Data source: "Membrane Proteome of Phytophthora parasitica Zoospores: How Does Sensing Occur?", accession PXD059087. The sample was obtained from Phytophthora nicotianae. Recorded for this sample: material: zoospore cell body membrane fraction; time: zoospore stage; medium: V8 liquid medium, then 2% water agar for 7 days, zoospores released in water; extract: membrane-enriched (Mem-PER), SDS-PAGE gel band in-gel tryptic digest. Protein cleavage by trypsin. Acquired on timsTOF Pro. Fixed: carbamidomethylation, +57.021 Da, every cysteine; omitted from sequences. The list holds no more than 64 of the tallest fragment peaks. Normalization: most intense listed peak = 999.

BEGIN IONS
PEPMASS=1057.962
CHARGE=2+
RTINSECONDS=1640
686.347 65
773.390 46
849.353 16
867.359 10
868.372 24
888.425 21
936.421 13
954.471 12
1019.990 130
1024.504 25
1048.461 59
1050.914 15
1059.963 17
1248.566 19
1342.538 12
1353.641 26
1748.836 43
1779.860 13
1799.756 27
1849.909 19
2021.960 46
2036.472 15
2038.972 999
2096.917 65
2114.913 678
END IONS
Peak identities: 773.390 y7, 888.425 y8, 1048.461 y9, 1248.566 y11, 1799.756 y15, 867.359 b7, 1342.538 b11, 849.353 b7-H2O, 2114.913 p
Candidates, best first:
* VSEWSDYSICDPASNTQR: 90%
Intensity explained: 37%
Measured neutral mass: 2113.909 Da
Residues the ladder does not order: V1-E3, W4-Y7, S8-I9, P12-R18